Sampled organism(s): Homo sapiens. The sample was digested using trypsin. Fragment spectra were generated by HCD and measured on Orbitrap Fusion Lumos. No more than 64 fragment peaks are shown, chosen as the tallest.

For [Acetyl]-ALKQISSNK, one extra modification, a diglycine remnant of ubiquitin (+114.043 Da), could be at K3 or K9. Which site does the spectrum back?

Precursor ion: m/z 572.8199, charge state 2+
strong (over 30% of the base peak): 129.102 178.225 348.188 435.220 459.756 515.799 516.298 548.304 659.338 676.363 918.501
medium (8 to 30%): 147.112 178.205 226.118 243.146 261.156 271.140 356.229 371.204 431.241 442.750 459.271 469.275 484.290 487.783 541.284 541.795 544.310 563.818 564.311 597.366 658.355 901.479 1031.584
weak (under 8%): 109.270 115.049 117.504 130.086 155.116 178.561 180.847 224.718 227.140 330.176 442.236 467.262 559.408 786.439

[Acetyl]-ALK[GG]QISSNK, modified at K3. Judged by y4 at 435.220, y5 at 548.304 and y6 at 676.363, the fit is to K3 and not to K9.

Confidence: 99%
Assignments: y1 (147.112); y2 (261.156); y3 (348.188); y4 (435.220); y5 (548.304); y6 (676.363); y7 (918.501); y7 2+ (459.756); y8 (1031.584); y8 2+ (516.298); b2 (227.140); b3 (469.275); b7 2+ (442.750); y1-H2O (129.102); y1-NH3 (130.086); y2-H2O (243.146); y3-H2O (330.176); y6-H2O (658.355); y6-NH3 (659.338); y7-NH3 (901.479); prec-H2O 2+ (563.818); prec-NH3 2+ (564.311); internal LK[GG] (356.229); internal K[GG]Q (371.204); internal LK[GG]Q (484.290)